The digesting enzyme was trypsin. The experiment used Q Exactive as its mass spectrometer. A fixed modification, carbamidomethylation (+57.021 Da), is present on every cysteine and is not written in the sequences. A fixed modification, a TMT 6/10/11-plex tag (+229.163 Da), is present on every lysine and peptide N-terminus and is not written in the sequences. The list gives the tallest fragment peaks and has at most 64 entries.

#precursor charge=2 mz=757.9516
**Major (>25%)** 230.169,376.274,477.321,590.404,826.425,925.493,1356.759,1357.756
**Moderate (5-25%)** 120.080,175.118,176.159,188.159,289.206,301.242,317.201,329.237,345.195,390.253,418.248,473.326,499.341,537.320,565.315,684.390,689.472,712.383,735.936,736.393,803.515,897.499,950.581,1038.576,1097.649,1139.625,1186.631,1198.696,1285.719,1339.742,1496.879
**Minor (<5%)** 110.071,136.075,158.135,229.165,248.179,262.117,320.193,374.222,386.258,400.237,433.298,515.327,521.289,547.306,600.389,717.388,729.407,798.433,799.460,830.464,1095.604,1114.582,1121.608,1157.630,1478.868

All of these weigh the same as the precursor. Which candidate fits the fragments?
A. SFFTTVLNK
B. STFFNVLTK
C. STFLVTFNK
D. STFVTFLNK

Candidate B.

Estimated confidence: secure, 99%
Annotation:
120.08 Imm-F
230.17 tag ion
262.12 internal-FN
289.21 a1+
317.20 b1+
376.27 y1+
390.25 a2+
400.24 b2-H2O+
418.25 b2+
477.32 y2+
537.32 a3+
547.31 b3-H2O+
565.32 b3+
590.40 y3+
684.39 a4+
689.47 y4+
712.38 b4+
798.43 a5+
803.52 y5+
826.43 b5+
897.50 a6+
925.49 b6+
950.58 y6+
1038.58 b7+
1097.65 y7+
1121.61 b8-H2O+
1139.63 b8+
1198.70 y8+